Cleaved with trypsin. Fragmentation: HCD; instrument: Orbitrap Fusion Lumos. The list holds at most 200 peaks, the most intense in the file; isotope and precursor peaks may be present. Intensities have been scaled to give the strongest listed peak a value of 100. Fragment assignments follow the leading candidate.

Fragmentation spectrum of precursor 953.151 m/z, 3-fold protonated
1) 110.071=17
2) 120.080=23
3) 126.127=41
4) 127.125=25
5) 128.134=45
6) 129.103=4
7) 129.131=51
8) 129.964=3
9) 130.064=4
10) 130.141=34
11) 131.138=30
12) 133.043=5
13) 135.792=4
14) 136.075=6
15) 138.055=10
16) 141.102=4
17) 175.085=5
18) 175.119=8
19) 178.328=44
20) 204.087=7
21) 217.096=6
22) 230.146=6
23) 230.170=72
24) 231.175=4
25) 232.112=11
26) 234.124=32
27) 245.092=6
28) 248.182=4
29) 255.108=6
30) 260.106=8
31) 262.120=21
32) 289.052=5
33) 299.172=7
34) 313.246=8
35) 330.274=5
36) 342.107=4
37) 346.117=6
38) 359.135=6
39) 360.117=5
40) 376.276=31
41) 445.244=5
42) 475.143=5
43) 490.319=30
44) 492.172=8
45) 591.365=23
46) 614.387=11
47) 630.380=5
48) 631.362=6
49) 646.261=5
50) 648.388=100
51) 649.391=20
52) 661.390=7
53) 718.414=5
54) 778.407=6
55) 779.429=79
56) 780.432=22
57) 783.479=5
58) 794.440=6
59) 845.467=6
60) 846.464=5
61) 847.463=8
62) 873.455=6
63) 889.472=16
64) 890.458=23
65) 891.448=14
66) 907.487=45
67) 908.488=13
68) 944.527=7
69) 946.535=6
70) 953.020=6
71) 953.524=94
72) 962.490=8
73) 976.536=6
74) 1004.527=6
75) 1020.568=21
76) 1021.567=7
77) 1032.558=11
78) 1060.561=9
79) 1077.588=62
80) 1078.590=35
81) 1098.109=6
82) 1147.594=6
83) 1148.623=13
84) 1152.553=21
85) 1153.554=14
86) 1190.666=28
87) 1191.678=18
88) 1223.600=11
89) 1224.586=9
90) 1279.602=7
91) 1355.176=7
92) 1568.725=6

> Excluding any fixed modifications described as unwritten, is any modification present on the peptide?
Yes, namely a TMT 6/10/11-plex tag on K8, carbamidomethylation on C12 and a TMT 6/10/11-plex tag on K22.

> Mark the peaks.
* 376.276 = y1
* 490.319 = y2
* 591.365 = y3
* 648.388 = y4
* 779.429 = y5
* 907.487 = y6
* 1020.568 = y7
* 1077.588 = y8
* 1190.666 = y9
* 262.120 = b2
* 492.172 = b4
* 1152.553 = b8
* 1223.600 = b9
* 1568.725 = b12
* 630.380 = y4-H2O
* 631.362 = y4-NH3
* 889.472 = y6-H2O
* 890.458 = y6-NH3
* 445.244 = y6-H2O^2+
* 1060.561 = y8-NH3
* 245.092 = b2-NH3
* 359.135 = b3-H2O
* 360.117 = b3-NH3
* 475.143 = b4-NH3
* 234.124 = a2
* 232.112 = int C(+57.02)V-CO
* 260.106 = int C(+57.02)V
* 299.172 = int GLQ
* 346.117 = int GQC(+57.02)
* 661.390 = int ATMK(+229.16)
* 120.080 = Imm-F
* 133.043 = Imm-C(cam)
* 230.170 = intact tag
* 126.127 = reporter
* 127.125 = reporter
* 128.134 = reporter
* 129.131 = reporter
* 130.141 = reporter
* 131.138 = reporter
* 231.175 = intact tag 13C
* 649.391 = y4 13C
* 780.432 = y5 13C
* 908.488 = y6 13C
* 1021.567 = y7 13C
* 1078.590 = y8 13C
* 1153.554 = b8 13C
* 1191.678 = y9 13C

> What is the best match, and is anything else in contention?
NFDDATMK(+229.16)AGQC(+57.02)VIGLQMGTNK(+229.16) [0.99]

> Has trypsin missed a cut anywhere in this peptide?
1 (after K8).

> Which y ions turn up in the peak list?
y1, y2, y3, y4, y5, y6, y7, y8 and y9.

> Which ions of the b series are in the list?
b2, b4, b8, b9 and b12.

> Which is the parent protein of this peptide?
Calponin-2 (CNN2, Q99439), residues 153 to 174.